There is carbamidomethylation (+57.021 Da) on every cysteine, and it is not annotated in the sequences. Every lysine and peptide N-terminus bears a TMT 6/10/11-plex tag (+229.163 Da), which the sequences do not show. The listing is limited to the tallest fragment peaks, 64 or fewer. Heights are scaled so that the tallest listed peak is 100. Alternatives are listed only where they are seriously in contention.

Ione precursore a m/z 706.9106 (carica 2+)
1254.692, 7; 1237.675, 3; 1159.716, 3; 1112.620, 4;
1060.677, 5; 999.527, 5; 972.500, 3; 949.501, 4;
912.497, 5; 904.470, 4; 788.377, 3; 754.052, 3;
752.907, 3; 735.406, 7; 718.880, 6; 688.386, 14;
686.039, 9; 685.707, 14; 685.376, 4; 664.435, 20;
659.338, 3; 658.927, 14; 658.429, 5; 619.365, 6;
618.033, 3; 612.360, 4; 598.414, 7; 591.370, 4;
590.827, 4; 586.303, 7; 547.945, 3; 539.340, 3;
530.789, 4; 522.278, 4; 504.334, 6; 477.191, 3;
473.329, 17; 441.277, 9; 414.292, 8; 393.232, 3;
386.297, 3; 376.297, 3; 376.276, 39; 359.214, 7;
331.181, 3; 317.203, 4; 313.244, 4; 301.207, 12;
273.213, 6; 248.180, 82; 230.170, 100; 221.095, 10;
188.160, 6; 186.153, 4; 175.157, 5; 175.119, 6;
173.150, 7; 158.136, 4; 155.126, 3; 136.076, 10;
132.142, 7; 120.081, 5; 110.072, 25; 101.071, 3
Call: AISGSTQYK (prob. 0.95)
PTMs: only the fixed ones | Error: -0.7 ppm | Explained intensity: 36% | Neutral mass: 1411.807 Da | Residues whose order the peaks leave open: G4-Q7
Peaks accounted for: 376.276 -> y1; 539.340 -> y2; 912.497 -> y6; 999.527 -> y7; 1112.620 -> y8; 301.207 -> b1; 414.292 -> b2; 273.213 -> a1; 386.297 -> a2; 473.329 -> a3; 101.071 -> imm(Q); 136.076 -> imm(Y); 230.170 -> whole tag

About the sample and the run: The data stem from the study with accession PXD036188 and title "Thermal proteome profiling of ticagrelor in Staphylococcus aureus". This sample is of Staphylococcus aureus origin. Sample details: tmt mix: ticagrelor doses and temperatures (2D thermal proteome profiling). The protein sample was treated with trypsin for digestion. Instrument for these spectra: Q Exactive.